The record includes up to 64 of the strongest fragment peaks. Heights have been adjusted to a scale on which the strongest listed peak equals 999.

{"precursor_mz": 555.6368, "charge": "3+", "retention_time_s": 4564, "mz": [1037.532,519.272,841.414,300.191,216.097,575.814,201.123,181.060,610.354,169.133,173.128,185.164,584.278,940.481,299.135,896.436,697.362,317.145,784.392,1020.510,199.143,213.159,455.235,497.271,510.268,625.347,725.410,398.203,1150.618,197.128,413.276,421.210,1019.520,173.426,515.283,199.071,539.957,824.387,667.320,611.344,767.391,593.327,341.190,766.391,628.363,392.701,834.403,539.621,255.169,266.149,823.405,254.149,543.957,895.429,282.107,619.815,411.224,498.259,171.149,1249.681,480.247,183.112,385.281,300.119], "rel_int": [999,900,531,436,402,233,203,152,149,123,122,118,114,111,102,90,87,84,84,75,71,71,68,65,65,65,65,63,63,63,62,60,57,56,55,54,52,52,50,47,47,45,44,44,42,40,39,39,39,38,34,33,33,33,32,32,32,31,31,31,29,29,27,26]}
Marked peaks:
  341.190 y3 +HGK
  455.235 y4 +N
  584.278 y5 +E
  697.362 y6 +I
  784.392 y7 +S
  392.701 y7^2
  841.414 y8 +G
  421.210 y8^2
  940.481 y9 +V
  1037.532 y10 +P
  519.272 y10^2
  1150.618 y11 +I
  575.814 y11^2
  1249.681 y12 +V
  625.347 y12^2
  216.097 b2 +SQ
  317.145 b3 +T
  515.283 b5 +VV
  628.363 b6 +I
  725.410 b7 +P
  766.391 y7-H2O
  823.405 y8-H2O
  824.387 y8-NH3
  1019.520 y10-H2O
  1020.510 y10-NH3
  510.268 y10-H2O^2
  199.071 b2-NH3
  299.135 b3-H2O
  300.119 b3-NH3
  398.203 b4-H2O
  497.271 b5-H2O
  498.259 b5-NH3
  610.354 b6-H2O
  611.344 b6-NH3
  169.133 PV-CO internal
  171.149 VV-CO internal
  173.128 TV-CO internal
  183.112 TV-H2O internal
  185.164 VI-CO internal
  197.128 PV internal
  199.143 VV internal
  201.123 TV internal
  213.159 VI internal
  254.149 PVG internal
  300.191 TVV internal
  413.276 TVVI internal
Proposed peptide: SQTVVIPVGSIENHGK (confident)
Formula: C72H121N21O24
Precursor error: -0.5 ppm
Explained intensity: 88%
Bonds covered: 12 of 15
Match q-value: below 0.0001
Protein: Creatininase (CLOSTASPAR_00801, C0CV00)
Protein's organism: [Clostridium] asparagiforme
Order not shown by the fragments: S1-Q2, H14-K16

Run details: Conditions of this sample: material: cell lysate; treatment: vehicle (DMSO); time: 4 h. Proteins were subjected to digestion with trypsin. Spectra were acquired on Orbitrap Fusion.